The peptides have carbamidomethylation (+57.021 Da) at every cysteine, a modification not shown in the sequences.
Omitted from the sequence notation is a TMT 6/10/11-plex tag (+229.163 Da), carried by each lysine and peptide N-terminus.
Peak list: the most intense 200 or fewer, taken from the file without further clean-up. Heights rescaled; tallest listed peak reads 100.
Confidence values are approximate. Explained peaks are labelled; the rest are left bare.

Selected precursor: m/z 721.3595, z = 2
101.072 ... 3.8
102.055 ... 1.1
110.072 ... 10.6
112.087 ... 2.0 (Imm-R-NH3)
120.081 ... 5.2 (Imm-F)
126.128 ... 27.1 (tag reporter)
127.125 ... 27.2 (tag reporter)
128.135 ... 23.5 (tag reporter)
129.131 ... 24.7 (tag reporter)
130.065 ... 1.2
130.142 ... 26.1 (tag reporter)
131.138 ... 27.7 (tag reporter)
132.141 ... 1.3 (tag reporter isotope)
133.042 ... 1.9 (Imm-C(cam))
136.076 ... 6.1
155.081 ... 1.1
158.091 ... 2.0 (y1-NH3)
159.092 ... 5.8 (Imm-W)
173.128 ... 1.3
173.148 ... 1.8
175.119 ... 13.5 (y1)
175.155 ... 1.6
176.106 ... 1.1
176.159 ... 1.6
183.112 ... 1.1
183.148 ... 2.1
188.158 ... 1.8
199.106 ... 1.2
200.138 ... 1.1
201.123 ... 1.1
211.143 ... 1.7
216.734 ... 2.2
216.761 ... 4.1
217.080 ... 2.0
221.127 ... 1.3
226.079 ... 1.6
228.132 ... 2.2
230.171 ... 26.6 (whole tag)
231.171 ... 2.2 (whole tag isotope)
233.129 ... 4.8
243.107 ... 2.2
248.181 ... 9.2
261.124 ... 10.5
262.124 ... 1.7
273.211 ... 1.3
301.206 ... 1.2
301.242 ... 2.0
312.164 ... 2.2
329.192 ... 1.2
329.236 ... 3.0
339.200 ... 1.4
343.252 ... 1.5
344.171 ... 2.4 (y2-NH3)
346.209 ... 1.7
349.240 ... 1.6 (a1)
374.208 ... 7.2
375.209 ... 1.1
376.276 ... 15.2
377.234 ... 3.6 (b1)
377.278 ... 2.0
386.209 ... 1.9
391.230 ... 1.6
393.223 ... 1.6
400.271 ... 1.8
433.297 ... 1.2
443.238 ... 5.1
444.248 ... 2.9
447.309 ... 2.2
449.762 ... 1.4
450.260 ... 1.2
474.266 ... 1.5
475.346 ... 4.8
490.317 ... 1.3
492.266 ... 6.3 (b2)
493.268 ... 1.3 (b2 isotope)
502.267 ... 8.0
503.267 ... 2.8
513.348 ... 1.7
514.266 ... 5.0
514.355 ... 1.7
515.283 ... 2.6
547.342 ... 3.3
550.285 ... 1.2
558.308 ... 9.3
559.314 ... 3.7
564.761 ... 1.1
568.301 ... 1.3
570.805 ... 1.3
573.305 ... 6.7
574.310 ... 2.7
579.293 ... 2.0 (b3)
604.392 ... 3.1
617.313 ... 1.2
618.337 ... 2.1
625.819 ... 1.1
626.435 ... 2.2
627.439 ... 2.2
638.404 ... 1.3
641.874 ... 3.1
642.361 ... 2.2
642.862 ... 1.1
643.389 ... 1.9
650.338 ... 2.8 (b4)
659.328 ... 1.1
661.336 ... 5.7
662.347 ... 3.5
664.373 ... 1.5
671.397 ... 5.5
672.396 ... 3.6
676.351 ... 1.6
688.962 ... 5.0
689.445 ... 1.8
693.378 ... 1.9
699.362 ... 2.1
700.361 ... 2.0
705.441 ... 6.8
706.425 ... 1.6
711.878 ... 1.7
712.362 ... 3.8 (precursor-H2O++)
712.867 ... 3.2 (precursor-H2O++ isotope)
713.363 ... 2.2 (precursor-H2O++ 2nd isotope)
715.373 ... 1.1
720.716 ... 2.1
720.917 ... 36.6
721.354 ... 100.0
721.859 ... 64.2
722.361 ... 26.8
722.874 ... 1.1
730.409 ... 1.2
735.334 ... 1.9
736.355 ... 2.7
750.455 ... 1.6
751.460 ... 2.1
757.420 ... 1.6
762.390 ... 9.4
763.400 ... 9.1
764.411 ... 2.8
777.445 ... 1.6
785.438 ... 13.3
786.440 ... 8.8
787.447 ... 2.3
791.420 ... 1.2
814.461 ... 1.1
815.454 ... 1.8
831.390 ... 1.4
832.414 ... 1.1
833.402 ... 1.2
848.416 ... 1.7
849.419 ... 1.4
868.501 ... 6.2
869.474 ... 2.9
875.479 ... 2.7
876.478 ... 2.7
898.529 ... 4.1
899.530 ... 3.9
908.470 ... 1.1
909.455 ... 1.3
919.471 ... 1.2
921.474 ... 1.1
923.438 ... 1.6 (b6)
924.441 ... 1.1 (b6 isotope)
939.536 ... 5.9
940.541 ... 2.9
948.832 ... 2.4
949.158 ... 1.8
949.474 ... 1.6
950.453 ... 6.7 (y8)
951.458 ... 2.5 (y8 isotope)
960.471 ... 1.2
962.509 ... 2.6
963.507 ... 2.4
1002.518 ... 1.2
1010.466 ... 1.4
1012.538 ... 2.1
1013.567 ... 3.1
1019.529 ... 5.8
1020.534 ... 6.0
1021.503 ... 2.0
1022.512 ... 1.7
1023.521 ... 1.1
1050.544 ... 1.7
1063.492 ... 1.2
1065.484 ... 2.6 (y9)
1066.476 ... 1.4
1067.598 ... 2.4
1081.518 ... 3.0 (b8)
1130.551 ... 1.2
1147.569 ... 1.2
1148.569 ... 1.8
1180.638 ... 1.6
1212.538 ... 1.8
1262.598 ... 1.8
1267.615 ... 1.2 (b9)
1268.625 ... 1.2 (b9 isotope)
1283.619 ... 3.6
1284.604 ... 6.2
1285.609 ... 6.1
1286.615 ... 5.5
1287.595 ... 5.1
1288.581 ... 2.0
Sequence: FDSALCSAWR (high)
Formula: C61[13C]4H97N16[15N]O18S
Theoretical neutral mass: 1440.7023 Da
Precursor mass error: +1.5 ppm
Bond coverage: 7 of 9
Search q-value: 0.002
Organism: Rattus norvegicus
Residues whose order the peaks leave open: L5-C6, S7-A8

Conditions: The sample was obtained from Rattus norvegicus. Recorded for this sample: material: adenohypophysis; multiplexed conditions: negative control and GnRH (gonadorelin) treated. Protease: trypsin. Instrument: Q Exactive HF, HCD.